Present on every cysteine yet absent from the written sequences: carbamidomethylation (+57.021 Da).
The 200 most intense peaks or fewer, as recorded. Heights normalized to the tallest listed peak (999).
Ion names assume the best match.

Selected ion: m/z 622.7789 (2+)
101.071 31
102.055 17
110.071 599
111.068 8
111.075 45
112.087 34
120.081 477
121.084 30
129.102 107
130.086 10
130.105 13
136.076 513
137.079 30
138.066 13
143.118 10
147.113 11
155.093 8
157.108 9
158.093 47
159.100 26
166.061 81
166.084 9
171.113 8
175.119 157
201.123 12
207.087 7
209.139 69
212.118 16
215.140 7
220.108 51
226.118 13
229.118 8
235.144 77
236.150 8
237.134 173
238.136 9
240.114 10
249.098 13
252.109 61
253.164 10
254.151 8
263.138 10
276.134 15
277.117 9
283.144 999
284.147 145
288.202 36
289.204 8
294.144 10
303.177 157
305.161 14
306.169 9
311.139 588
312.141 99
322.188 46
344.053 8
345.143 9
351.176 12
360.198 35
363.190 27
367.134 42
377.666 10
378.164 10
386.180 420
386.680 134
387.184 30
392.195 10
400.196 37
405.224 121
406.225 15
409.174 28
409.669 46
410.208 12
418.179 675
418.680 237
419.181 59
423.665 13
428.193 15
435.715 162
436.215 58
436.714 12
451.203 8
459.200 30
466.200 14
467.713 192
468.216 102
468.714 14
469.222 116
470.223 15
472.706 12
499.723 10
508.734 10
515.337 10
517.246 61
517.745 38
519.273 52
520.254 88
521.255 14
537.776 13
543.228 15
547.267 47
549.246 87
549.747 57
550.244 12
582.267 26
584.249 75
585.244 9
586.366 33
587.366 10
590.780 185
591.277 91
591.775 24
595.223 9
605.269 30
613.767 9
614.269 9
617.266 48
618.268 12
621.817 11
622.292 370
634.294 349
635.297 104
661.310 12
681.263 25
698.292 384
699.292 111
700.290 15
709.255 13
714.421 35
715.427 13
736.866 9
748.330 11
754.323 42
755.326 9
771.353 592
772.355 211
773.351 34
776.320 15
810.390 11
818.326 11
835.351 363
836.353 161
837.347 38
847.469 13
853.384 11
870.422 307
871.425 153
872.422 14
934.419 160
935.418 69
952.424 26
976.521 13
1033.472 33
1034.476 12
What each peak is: 175.119: y1 | 322.188: y2 | 469.222: y3 | 584.249: y4 | 698.292: y5 | 835.351: y6 | 418.179: y6++ | 934.419: y7 | 467.713: y7++ | 549.246: y8++ | 311.139: b2 | 410.208: b3 | 547.267: b4 | 661.310: b5 | 157.108: y1-H2O | 158.093: y1-NH3 | 305.161: y2-NH3 | 405.224: y3-CH4SO | 520.254: y4-CH4SO | 634.294: y5-CH4SO | 681.263: y5-NH3 | 771.353: y6-CH4SO | 818.326: y6-NH3 | 386.180: y6-CH4SO++ | 409.174: y6-H2O++ | 409.669: y6-NH3++ | 870.422: y7-CH4SO | 435.715: y7-CH4SO++ | 459.200: y7-NH3++ | 517.246: y8-CH4SO++ | 392.195: b3-H2O | 283.144: a2 | 519.273: a4 | 590.780: precursor-CH4SO++ | 209.139: internal-VH-CO | 235.144: internal-YV-CO | 237.134: internal-VH | 252.109: internal-HN | 263.138: internal-YV | 351.176: internal-VHN | 367.134: internal-HND | 400.196: internal-YVH | 110.071: imm(H) | 112.087: imm(R-NH3) | 120.081: imm(F) | 136.076: imm(Y) | 111.075: imm(H) 13C | 121.084: imm(F) 13C | 137.079: imm(Y) 13C | 238.136: internal-VH 13C | 284.147: a2 13C | 312.141: b2 13C | 386.680: y6-CH4SO++ 13C | 387.184: y6-CH4SO++ 13C2 | 406.225: y3-CH4SO 13C | 418.680: y6++ 13C | 419.181: y6++ 13C2 | 436.215: y7-CH4SO++ 13C | 436.714: y7-CH4SO++ 13C2 | 468.216: y7++ 13C | 468.714: y7++ 13C2 | 470.223: y3 13C | 517.745: y8-CH4SO++ 13C | 521.255: y4-CH4SO 13C | 549.747: y8++ 13C | 550.244: y8++ 13C2 | 591.277: precursor-CH4SO++ 13C | 591.775: precursor-CH4SO++ 13C2 | 635.297: y5-CH4SO 13C | 699.292: y5 13C | 700.290: y5 13C2 | 772.355: y6-CH4SO 13C | 836.353: y6 13C | 871.425: y7-CH4SO 13C | 872.422: y7-CH4SO 13C2 | 935.418: y7 13C
Top candidate: FYVHNDM[+15.9949]FR
Estimated probability: 99%
Precursor error: -0.9 ppm | Share of listed intensity explained: 85% | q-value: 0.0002 | From protein: Ras GTPase-activating protein-binding protein 2 (G3bp2, P97379) | Residues: 124-132 | Species: Mus musculus | Measured neutral mass: 1243.543 Da | Order not fixed by the main ion series: none

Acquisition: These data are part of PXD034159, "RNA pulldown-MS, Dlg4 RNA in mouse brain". Source organism: Mus musculus. Recorded for this sample: material: brain lysate; extract: RNA pulldown eluate (biotin elution). Protein digestion was performed with trypsin. Spectra from Q Exactive HF.